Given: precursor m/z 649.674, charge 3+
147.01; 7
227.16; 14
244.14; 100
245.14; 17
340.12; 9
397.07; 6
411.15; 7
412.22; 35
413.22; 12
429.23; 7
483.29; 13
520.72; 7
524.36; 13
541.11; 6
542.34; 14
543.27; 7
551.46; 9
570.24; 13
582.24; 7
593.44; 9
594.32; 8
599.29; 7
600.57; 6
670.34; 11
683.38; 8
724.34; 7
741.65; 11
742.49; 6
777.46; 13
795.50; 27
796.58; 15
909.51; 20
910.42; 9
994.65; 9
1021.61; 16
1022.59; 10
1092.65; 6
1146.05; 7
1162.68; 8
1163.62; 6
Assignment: LDVTLGPVPEIGGSEAPAPQ (prob. 90%)
Modifications: none
Calculated monoisotopic mass: 1945.9997 Da
Explained intensity: 58%
Cleavages seen: 9 of 19
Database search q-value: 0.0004
From protein: Probable rRNA-processing protein EBP2 (EBNA1BP2, Q99848)
Organism: Homo sapiens
Neutral mass: 1946.000 Da
Residues whose order the peaks leave open: L1-T4, P7-V8, P9-E10, I11-E15, P17-A18
Fragment ions:
147.01  y1
227.16  y2-NH3
244.14  y2
412.22  y4
413.22  y4 isotope
429.23  b4
483.29  y5
524.36  b5-H2O
542.34  b5
599.29  b6
777.46  b8-H2O
795.50  b8
796.58  b8 isotope
1021.61  b10
1022.59  b10 isotope

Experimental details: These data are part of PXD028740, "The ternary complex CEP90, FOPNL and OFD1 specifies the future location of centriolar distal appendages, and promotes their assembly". Sample origin: Homo sapiens. Experimental condition: strain: HEK293 Flp-In T-REx; material: centrosome-nucleus complexes; extract: streptavidin pull-down (BioID). Proteins were cut into peptides with trypsin. Which instrument and fragmentation? Orbitrap Fusion and CID. The fragment scans are low resolution (about ±0.5 m/z).